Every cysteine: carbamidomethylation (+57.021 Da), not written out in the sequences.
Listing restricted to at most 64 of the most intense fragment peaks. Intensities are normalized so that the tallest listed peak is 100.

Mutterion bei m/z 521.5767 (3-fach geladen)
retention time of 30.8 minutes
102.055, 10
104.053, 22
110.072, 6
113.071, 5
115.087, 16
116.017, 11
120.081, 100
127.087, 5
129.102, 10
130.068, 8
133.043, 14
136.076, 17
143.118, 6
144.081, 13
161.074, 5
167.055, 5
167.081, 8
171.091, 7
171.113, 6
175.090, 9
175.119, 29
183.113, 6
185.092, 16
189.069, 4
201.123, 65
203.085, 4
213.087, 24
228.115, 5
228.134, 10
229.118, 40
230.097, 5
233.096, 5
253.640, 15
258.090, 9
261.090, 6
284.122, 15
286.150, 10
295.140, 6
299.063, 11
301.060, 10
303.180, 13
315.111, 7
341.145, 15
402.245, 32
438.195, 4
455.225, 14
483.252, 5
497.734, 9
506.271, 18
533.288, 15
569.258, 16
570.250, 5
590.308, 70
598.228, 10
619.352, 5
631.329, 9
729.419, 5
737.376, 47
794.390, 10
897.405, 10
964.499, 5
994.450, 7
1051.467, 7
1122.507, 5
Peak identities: y1 +R at 175.119, y2 +Q at 303.180, y3 +V at 402.245, y4 +M at 533.288, y5 +G at 590.308, y6 +F at 737.376, y7 +C at 897.405, y8 +P at 994.450, y8++ at 497.734, y9 +G at 1051.467, y10 +A at 1122.507, b2 +VE at 229.118, b6 at 569.258, y2-NH3 at 286.150, a2 at 201.123, int. GM-CO at 161.074, int. PD-CO at 185.092, int. GM at 189.069, int. PD at 213.087, int. VQ at 228.134, int. PC-CO at 230.097, int. PC at 258.090, int. PDA at 284.122, int. GPC at 315.111, int. PDAG at 341.145, int. PDAGP at 438.195, int. PDAGPC at 598.228, imm. E at 102.055, imm. M at 104.053, imm. F at 120.081, imm. C(cam) at 133.043
Candidate: VEPDAGPCFGMVQR, 0.99
Modified residues: only the fixed ones
Calculated monoisotopic mass: 1561.7017 Da
Mass error: +4.2 ppm
Share of listed intensity explained: 70%
Bond coverage: 11 of 13
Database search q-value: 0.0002
Protein's organism: Salmo salar

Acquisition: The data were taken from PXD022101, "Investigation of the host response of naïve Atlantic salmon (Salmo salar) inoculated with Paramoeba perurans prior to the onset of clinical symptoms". Source species: Salmo salar. The proteins had been digested by trypsin. The spectra come from Q Exactive, and fragmentation was by HCD.